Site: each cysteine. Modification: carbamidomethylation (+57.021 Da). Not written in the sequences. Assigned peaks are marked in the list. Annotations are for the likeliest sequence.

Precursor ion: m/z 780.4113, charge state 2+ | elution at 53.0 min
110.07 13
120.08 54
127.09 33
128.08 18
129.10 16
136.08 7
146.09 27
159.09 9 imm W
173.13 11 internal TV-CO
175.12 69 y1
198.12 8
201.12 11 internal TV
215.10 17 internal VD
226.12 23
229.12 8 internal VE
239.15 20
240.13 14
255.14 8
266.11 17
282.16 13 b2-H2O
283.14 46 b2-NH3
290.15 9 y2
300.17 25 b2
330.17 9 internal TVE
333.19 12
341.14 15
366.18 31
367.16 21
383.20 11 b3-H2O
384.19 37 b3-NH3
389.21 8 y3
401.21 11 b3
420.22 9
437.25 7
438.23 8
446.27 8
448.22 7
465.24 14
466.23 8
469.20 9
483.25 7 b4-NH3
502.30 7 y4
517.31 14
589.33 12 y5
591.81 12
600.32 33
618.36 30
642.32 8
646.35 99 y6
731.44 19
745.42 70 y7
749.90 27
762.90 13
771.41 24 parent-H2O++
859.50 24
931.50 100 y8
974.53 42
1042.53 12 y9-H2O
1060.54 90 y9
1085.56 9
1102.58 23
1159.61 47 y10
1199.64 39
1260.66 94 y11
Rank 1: (+43.01)-QKTVEWVGSLVDR (confidence 0.99)
PTMs: carbamylation on the N-terminus
Precursor mass error: -1.5 ppm
Precursor neutral mass: 1558.808 Da
Stretches of unproven order: Q1-K2

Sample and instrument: Sampled organism(s): Homo sapiens. The sample: clinical group: histologically normal; time: adult; material: adrenal gland; extract: SDS-PAGE gel protein fractionation; method: gel fractionation, LTQ Orbitrap Velos; fraction: 23. The protease used was trypsin. Tandem mass spectra were obtained by HCD.